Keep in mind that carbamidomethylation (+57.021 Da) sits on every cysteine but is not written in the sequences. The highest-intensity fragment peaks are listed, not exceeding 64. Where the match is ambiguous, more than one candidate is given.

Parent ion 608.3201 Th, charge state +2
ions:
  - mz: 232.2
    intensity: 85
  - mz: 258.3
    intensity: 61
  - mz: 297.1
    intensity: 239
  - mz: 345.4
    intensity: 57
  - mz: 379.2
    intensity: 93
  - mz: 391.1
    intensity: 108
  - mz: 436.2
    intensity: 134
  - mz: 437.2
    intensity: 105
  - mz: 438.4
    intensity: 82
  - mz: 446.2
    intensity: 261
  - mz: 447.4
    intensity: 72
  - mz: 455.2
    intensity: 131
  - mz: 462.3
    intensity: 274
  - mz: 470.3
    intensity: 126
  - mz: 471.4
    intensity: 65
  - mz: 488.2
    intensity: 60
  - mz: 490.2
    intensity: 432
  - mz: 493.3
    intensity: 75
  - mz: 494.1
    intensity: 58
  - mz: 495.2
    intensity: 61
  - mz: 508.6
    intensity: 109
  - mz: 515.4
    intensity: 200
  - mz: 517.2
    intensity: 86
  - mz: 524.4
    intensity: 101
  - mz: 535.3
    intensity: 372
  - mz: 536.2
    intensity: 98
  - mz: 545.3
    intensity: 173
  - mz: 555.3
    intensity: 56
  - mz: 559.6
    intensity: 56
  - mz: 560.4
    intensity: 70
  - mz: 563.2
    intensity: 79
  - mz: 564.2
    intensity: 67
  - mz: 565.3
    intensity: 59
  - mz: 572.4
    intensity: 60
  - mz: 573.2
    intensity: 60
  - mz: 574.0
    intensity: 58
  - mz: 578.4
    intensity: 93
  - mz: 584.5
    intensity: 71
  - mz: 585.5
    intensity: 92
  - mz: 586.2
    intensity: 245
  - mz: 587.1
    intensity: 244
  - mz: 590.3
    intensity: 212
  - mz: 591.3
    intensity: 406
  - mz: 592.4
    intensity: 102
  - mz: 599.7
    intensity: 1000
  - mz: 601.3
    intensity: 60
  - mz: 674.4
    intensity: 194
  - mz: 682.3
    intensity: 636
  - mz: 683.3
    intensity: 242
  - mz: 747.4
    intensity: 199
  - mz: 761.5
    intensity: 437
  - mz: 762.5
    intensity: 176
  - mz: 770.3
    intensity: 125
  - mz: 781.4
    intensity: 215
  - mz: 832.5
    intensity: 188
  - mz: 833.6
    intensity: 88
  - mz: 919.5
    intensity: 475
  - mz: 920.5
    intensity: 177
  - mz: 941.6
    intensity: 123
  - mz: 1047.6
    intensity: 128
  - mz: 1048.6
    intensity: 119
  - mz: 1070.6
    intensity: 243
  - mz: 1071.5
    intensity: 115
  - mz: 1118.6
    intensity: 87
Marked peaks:
232.2  y2
297.1  b3
345.4  y3
446.2  y4
447.4  y4 M+1
455.2  b5
524.4  y10^2
545.3  y5
599.7  parent-18^2
674.4  y6
761.5  y7
762.5  y7 M+1
770.3  b8
832.5  y8
833.6  y8 M+1
919.5  y9
920.5  y9 M+1
1047.6  y10
1118.6  y11
Proposed sequence: PAQSASEVTLGR
Confidence: 0.99
Close rivals: nothing close
Modified residues: none
Molecular formula: C50H86N16O19
Theoretical neutral mass: 1214.6255 Da
Mass error: +0.1 ppm
Intensity explained: 39%
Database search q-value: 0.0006
Species: Myxococcus xanthus
Observed mass: 1214.626 Da
Order taken from the database: G11-R12

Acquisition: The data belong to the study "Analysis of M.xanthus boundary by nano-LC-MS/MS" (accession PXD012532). Derived from Myxococcus xanthus DK 1622. Protease used: trypsin. The measurements used LTQ Orbitrap Velos as the mass spectrometer and CID for fragmentation. The fragment scans are low resolution (about ±0.5 m/z).